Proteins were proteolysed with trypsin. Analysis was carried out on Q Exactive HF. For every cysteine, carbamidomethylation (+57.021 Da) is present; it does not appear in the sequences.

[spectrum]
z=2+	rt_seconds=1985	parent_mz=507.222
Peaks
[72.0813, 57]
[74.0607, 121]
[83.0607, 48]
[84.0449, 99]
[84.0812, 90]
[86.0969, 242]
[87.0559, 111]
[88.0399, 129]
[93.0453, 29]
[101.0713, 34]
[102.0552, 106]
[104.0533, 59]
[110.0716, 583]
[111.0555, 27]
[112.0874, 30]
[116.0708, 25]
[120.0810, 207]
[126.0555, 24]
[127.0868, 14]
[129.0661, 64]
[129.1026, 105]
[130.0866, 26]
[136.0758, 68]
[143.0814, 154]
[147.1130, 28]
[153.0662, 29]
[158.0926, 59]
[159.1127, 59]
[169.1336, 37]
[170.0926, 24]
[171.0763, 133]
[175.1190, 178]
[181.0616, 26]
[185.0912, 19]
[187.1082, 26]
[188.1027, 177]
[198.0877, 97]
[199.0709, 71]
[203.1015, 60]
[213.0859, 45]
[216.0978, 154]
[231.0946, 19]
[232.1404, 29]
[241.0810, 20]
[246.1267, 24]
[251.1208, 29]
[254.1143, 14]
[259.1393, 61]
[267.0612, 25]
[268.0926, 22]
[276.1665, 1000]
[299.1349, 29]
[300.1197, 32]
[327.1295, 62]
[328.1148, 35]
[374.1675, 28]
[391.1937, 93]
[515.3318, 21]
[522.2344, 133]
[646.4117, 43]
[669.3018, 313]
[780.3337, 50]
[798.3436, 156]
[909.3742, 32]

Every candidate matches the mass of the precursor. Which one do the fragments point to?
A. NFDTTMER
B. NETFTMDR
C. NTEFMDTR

C

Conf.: 99%
Ion assignments: 74.0607: imm(T) | 84.0449: imm(E-H2O) | 87.0559: a1 | 88.0399: imm(D) | 102.0552: imm(E) | 104.0533: imm(M) | 112.0874: imm(R-NH3) | 120.0810: imm(F) | 158.0926: y1-NH3 | 175.1190: y1 | 188.1027: a2 | 198.0877: b2-H2O | 199.0709: b2-NH3 | 216.0978: b2 | 259.1393: y2-NH3 | 276.1665: y2 | 327.1295: b3-H2O | 328.1148: b3-NH3 | 374.1675: y3-NH3 | 391.1937: y3 | 522.2344: y4 | 669.3018: y5 | 780.3337: y6-H2O | 798.3436: y6